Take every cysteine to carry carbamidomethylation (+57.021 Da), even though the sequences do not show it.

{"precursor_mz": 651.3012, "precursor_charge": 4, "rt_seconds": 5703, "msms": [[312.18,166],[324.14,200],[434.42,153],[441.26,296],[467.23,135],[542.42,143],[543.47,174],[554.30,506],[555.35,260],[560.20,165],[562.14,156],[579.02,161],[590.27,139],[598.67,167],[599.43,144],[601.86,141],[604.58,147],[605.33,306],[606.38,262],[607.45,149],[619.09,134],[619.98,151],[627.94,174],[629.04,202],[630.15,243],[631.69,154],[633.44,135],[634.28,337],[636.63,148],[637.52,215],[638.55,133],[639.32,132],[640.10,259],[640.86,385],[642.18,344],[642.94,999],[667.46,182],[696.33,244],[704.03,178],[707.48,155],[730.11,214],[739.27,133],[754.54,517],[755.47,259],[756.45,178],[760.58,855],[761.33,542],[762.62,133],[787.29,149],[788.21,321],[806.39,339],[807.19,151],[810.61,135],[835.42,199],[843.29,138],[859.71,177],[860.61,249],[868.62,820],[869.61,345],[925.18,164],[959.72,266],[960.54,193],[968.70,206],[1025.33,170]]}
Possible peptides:
1. WHCQCKQ(deam)DFN(deam)ITDISLLEHR [0.50]
2. WHCQ(deam)CKQDFN(deam)ITDISLLEHR [0.45]
The fragments leave the site open.
Protein's organism: Homo sapiens
Fragment ions, assuming the first: 312.18: y2+, 324.14: b2+, 441.26: y3+, 554.30: y4+, 667.46: y5+, 704.03: b10++, 730.11: y12++, 754.54: y6+, 755.47: y6+ 13C, 760.58: b11++ or y18+++, 806.39: y19+++, 868.62: b13++, 925.18: b14++, 968.70: b15++

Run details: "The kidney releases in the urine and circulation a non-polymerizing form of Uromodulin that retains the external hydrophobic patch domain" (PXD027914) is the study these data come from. The sample analysed here came from Homo sapiens. The study asks whether a non-polymerizing form of uromodulin that keeps the external hydrophobic patch (THP+EHP) exists in urine and serum. Uromodulin was immunoprecipitated from human urine (after removing polymerizing THP) or from serum and digested with trypsin or chymotrypsin to map its C terminus by LC-MS/MS with different fragmentation modes. The sample: method: Orbitrap Fusion Lumos, trypsin digest, CID. For digestion, trypsin was used. Fragmentation used: CID. Low-resolution MS/MS; allow 0.5 m/z on fragment masses.